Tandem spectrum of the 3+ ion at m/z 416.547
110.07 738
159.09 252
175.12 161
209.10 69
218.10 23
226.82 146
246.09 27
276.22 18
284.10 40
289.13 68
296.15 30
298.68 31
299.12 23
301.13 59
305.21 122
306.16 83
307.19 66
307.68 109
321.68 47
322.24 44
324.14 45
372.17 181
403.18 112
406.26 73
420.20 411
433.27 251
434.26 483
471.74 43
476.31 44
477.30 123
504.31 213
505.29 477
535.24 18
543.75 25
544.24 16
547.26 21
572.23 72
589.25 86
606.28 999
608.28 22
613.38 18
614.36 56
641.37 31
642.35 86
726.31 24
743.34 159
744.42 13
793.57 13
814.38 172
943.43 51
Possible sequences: {"[+304.2071]-Q[+0.9840]AHWNMR": "99%"}
Mods: a TMTpro tag on the N-terminus and deamidation on Q1
Monoisotopic mass: 1246.6202 Da
Backbone bonds with an ion: 6 of 6
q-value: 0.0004
Precursor neutral mass: 1246.619 Da
Annotation:
110.07 imm H
159.09 imm W
175.12 y1
209.10 int(AH)
218.10 int(NM-28)
246.09 int(NM)
289.13 y2-17
296.15 int(HW-28)
301.13 int(WN)
305.21 tag ion
306.16 y2
321.68 b3(2+)
324.14 int(HW)
372.17 y5(2+)
403.18 y3-17
406.26 a1
420.20 y3
434.26 b1
471.74 b5(2+)
477.30 a2
505.29 b2
589.25 y4-17
606.28 y4
614.36 a3
642.35 b3
726.31 y5-17
743.34 y5
814.38 y6

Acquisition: Proteolytic enzyme: trypsin. Instrument | Orbitrap Fusion Lumos.